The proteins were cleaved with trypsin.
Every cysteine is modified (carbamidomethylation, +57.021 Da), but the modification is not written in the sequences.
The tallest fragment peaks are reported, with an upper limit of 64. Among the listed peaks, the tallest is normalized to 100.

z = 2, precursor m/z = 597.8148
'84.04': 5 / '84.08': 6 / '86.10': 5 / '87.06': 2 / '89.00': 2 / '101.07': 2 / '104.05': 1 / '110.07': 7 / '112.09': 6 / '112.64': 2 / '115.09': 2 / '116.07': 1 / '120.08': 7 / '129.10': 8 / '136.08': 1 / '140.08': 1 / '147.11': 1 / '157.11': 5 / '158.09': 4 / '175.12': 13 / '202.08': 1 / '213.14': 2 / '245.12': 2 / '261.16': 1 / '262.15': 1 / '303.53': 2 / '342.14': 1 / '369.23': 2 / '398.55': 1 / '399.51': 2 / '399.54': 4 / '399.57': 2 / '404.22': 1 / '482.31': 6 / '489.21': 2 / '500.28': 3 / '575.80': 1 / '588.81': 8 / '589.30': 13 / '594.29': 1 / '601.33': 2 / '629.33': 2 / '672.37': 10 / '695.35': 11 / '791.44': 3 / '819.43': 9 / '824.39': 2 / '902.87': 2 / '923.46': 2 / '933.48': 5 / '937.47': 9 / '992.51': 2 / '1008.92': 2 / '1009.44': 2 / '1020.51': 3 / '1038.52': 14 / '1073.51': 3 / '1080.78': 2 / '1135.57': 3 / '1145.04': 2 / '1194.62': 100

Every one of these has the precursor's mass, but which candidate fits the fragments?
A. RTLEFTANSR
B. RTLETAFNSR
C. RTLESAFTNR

Candidate B. The b and y ion matches total 10 for A, 13 for B and 7 for C.

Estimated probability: 99%
Peak assignments: 84.04 E-H2O immonium, 86.10 L/I immonium, 87.06 N immonium, 112.09 R-NH3 immonium, 120.08 F immonium, 157.11 y1-H2O+, 158.09 y1-NH3+, 175.12 y1+, 245.12 y2-NH3+, 262.15 y2+, 500.28 b4+, 588.81 parent-H2O++, 589.30 parent-NH3++, 594.29 y5+, 601.33 b5+, 672.37 b6+, 695.35 y6+, 791.44 a7+, 819.43 b7+, 824.39 y7+, 933.48 b8+, 937.47 y8+, 992.51 a9+, 1020.51 b9+, 1038.52 y9+, 1194.62 parent+